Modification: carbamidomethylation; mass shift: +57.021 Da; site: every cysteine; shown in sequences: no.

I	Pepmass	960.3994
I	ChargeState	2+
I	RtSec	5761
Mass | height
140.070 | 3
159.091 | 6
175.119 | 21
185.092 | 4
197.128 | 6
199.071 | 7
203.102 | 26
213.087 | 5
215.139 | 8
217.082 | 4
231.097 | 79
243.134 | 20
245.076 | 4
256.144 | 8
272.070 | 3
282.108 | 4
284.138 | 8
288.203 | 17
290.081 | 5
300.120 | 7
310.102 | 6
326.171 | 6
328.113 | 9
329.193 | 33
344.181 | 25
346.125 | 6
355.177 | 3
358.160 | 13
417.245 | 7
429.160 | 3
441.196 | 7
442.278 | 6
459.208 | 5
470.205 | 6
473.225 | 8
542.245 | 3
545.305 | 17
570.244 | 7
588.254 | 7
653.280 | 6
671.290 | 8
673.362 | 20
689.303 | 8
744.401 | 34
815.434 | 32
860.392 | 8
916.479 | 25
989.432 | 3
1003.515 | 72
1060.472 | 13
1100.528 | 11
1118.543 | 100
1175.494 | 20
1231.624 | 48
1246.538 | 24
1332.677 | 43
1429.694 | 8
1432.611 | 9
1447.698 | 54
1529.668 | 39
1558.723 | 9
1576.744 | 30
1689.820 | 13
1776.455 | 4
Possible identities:
1. ECTPWADAECEEIPGR, 0.99
Modified residues: only the fixed ones
Formula: C79H118N22O30S2
Error: +0.9 ppm
Intensity explained: 19%
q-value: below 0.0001
Species: Rattus norvegicus
Neutral mass: 1918.784 Da
Order not shown by the fragments: E1-C2, C10-E12, P14-G15
Peak assignments: 1529.668 is y13, 329.193 is y3, 1246.538 is y11, 175.119 is y1, 1175.494 is y10, 1060.472 is y9, 1432.611 is y12, 860.392 is y7, 588.254 is y10^2+, 442.278 is y4, 159.091 is Imm-W, 290.081 is b2, 989.432 is y8, 272.070 is b2-H2O

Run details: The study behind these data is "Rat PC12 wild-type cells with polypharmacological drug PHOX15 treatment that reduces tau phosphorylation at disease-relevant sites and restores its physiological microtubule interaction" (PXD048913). Organism(s): Rattus norvegicus. The digesting enzyme was trypsin. The data come from Q Exactive.